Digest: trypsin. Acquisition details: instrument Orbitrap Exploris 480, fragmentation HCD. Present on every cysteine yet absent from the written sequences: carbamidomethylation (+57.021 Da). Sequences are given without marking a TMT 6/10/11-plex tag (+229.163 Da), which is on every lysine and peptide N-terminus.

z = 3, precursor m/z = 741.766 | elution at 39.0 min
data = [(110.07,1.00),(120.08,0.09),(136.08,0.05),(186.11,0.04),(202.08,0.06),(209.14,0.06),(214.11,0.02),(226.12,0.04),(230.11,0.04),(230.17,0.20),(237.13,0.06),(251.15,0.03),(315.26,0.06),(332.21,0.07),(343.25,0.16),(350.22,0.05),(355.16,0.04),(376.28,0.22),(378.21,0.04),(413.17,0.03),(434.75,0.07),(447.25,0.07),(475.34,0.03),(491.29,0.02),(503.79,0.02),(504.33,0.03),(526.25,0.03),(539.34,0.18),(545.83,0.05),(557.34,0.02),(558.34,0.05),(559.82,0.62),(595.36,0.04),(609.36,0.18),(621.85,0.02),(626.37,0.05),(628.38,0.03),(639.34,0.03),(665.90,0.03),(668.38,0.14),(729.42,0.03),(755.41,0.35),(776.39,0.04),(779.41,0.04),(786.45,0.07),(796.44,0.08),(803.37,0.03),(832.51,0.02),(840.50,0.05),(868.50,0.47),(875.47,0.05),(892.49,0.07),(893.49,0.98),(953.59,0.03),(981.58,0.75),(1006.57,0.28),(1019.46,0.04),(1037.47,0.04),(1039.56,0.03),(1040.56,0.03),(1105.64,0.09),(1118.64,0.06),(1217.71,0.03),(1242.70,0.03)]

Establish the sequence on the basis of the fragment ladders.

A neutral mass of 2222.276 Da follows from the precursor at m/z 741.766 with charge 3+.

y series, read from the C-terminus, beginning at water plus a proton (19.018):
y1 376.28: +357.26 = K(+229.16)
y2 539.34: +163.06 = Y
y3 668.38: +129.04 = E
y4 796.44: +128.06 = Q
y5 893.49: +97.05 = P
y6 1006.57: +113.08 = L/I
y7 1105.64: +99.07 = V
y8 1242.70: +137.06 = H
End of the y ladder to MH+: 980.58 = a gap that this step does not resolve

b series, N-terminal end first, starting from the mass of a proton (1.007):
b1 343.25: +342.24 = L/I with the terminal +229.16
b? 626.37: +283.12 = a mass that would fit P + W
b? 755.41: +129.04 = E
b? 868.50: +113.09 = L/I
b? 981.58: +113.08 = L/I
b? 1118.64: +137.06 = H
b? 1217.71: +99.07 = V

Sequence with mass gaps: L[283.12 Da]ELLHVLPQEYK. Each L may be isoleucine.

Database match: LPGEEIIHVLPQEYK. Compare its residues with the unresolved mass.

Gap 283.12 -> PGE (283.117)
Its calculated mass is 2222.272 Da, and the precursor gives 2222.276.

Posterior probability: 99%
Peak assignments: H immonium 110.07; y5 893.49; b7 981.58; b8²⁺ 559.82; b6 868.50; b5 755.41; y6 1006.57; y1 376.28; cleaved tag 230.17; y2 539.34; b9²⁺ 609.36; b1 343.25; y3 668.38; y7 1105.64; y4 796.44; y5²⁺ 447.25; y13²⁺ 892.49; int(HV) 237.13; b8 1118.64; a1 315.26; int(HV-CO) 209.14; b4 626.37; int(IHV) 350.22; a6 840.50; Y immonium 136.08; int(PQ) 226.12; y4-NH3 779.41; int(PQE) 355.16; int(PGEEI) 526.25; a7 953.59; y8 1242.70; int(PGEE) 413.17; b10²⁺ 665.90; int(PGEEII) 639.34; b9 1217.71; int(IH) 251.15; y6²⁺ 503.79; y8²⁺ 621.85